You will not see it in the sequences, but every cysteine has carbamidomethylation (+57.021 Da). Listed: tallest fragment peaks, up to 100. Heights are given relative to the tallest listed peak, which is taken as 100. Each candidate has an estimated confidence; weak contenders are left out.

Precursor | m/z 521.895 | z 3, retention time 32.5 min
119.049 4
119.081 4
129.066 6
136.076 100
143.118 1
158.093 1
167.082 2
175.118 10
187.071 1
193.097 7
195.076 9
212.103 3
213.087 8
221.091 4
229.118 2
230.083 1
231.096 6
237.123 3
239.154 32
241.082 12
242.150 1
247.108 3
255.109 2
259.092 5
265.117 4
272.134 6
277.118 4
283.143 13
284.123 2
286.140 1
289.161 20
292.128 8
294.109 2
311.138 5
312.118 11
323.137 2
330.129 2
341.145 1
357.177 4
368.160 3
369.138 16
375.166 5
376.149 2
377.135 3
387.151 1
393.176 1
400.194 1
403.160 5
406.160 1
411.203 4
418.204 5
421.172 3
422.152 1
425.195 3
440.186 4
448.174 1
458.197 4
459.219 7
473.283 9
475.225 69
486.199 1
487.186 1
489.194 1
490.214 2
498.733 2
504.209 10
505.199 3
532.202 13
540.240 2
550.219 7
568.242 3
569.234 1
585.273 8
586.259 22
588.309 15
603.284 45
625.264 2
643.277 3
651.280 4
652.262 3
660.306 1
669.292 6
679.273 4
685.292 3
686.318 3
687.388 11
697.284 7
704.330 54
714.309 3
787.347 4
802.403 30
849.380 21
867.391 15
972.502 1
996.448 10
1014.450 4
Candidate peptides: {"EEAGYFYTQGENR": "99%"}
Calculated mass: 1562.6638 Da
Cleavages seen: 11 of 12
From protein: Glycosyl transferase family 1 domain-containing protein (SMACR_05699, A0A8S8ZNX9)
Position in protein: 851-863
Neutral mass: 1562.663 Da
Order taken from the database: none
Peak identities: 136.08: imm(Y); 475.23: y4; 704.33: y6; 603.28: y5; 586.26: y5-NH3; 849.38: y7-H2O; 289.16: y2; 369.14: b4-H2O; 867.39: y7; 532.20: b5-H2O; 283.14: YF-CO internal; 241.08: b2-H2O; 312.12: b3-H2O; 996.45: y8-H2O; 175.12: y1; 292.13: AGY internal; 585.27: y5-H2O; 697.28: b6; 193.10: GY-CO internal; 550.22: b5; 272.13: y2-NH3; 231.10: a2; 129.07: AG internal; 311.14: YF internal; 375.17: YTQ-H2O internal; 259.09: b2; 418.20: y3; 221.09: GY internal; 458.20: y4-NH3; 265.12: YT internal; 679.27: b6-H2O; 247.11: YT-H2O internal; 368.16: GYF internal; 686.32: y6-H2O; 237.12: YT-CO internal; 425.20: y7-H2O^2+; 421.17: EAGY internal; 330.13: b3; 498.73: y8-H2O^2+; 540.24: FYTQ internal; 400.19: y3-H2O; 187.07: GE internal; 393.18: YTQ internal; 158.09: y1-NH3; 387.15: b4

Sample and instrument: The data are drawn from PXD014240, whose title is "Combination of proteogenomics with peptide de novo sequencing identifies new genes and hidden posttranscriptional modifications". Species of origin: Sordaria macrospora. Recorded for this sample: strain: R19027 (wild type); genotype: wild type; genome: PRJNA391581; material: mycelium; time: 7 days; medium: BMM liquid medium; method: trypsin digestion, pH 8. The digesting enzyme was trypsin.